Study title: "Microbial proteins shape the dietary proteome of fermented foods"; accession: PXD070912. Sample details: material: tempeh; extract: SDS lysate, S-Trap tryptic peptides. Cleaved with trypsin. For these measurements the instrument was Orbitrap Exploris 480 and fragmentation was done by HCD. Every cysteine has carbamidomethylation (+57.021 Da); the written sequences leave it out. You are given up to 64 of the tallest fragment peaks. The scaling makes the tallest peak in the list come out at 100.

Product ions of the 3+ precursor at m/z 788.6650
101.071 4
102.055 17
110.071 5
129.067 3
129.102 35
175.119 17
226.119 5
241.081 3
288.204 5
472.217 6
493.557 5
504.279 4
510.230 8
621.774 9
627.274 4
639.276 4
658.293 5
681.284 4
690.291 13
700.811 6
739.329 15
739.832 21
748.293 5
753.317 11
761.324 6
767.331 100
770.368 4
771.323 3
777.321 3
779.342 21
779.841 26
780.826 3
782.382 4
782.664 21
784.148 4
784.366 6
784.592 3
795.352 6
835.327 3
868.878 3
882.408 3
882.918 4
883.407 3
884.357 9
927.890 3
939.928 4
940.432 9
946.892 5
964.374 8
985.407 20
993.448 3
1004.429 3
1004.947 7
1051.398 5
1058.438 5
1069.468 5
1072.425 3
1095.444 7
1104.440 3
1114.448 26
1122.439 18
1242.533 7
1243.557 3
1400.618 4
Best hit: READEM[Oxidation]SESAKETMNEGYDR
Confidence: almost certain, 99%
Matched intensity: 58% | Bond coverage: 14 of 19 | Order taken from the database: E2-D4, E5-M6, G17-D19
Matched peaks:
ion	m/z
Imm-E	102.055
y1	175.119
b4	472.217
y4	510.230
y10++	621.774
y5	639.276
b12-H2O++	681.284
b12++	690.291
y12++	700.811
b6	748.293
y6	753.317
prec-CH4SO+++	767.331
b7-CH4SO	771.323
prec-H2O+++	782.664
b7	835.327
y7	884.357
b16++	927.890
y16++	946.892
b8	964.374
y8	985.407
b9	1051.398
b10-CH4SO	1058.438
b19++	1095.444
y19++	1104.440
y9	1114.448
b10	1122.439
y10	1242.533
y12	1400.618